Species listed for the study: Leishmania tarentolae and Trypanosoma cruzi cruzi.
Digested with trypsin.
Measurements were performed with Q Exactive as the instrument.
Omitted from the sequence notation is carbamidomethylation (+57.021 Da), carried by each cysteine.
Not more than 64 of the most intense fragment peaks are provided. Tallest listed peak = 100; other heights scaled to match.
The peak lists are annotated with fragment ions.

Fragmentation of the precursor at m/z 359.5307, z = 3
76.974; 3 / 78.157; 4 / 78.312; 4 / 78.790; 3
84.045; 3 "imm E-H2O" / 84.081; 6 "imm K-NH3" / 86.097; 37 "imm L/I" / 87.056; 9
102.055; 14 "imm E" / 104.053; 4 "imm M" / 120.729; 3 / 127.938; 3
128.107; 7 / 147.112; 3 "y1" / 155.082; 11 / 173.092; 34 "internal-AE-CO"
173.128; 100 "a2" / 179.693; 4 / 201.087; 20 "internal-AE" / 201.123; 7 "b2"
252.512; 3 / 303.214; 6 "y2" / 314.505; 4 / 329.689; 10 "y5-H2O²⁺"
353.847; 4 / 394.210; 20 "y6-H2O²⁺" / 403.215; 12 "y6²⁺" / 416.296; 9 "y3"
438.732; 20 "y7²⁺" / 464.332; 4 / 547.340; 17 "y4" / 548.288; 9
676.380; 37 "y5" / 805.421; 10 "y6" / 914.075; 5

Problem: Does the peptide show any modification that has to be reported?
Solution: No, none to report.

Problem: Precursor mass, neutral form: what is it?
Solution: That works out to 1075.570 Da: (m/z − 1.00728) × 3.

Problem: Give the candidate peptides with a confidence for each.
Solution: SLAEEMLRK (very high, 99%)